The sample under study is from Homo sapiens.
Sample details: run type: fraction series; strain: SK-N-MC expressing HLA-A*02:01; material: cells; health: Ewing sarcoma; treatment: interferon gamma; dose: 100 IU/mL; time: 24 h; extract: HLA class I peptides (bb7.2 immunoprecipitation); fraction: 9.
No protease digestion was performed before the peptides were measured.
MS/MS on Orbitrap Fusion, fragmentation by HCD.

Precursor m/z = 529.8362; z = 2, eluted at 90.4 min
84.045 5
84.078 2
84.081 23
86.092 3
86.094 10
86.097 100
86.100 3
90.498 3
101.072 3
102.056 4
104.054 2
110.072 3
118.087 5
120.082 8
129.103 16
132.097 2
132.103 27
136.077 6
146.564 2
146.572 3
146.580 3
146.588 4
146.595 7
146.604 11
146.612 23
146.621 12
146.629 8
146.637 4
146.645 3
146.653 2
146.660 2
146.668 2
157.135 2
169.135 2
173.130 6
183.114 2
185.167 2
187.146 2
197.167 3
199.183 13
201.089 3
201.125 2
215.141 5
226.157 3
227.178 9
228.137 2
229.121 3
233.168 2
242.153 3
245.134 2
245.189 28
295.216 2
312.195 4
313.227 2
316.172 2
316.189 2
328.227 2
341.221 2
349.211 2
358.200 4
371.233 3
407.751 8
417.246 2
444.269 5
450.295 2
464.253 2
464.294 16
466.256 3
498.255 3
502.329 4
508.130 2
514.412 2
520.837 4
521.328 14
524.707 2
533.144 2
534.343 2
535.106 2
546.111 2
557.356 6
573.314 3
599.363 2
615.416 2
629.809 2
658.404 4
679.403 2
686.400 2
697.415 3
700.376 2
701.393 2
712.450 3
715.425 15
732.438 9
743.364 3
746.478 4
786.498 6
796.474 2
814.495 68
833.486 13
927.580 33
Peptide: KLAMLTGVLL (very strong, 99%)
PTMs: none
Calculated monoisotopic mass: 1057.6569 Da
Bond coverage: 7 of 9
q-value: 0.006
Protein match: eIF5-mimic protein 2 (BZW1, Q7L1Q6)
Protein positions: 149-158
Precursor neutral mass: 1057.658 Da
Peak annotations:
mz,ion
84.081,imm. K-NH3
86.097,imm. L/I
104.054,imm. M
132.103,y1
187.146,internal-LT-CO
215.141,internal-LT
227.178,y2-H2O
245.134,internal-ML
245.189,y2
295.216,b3-H2O
313.227,b3
316.172,internal-LAM
349.211,b7-H2O++
371.233,internal-LTGV
407.751,b8++
444.269,b4
464.294,b9++
502.329,y5
520.837,parent-H2O++
521.328,parent-NH3++
557.356,b5
615.416,y6
658.404,b6
697.415,b7-H2O
715.425,b7
786.498,a8
814.495,b8
927.580,b9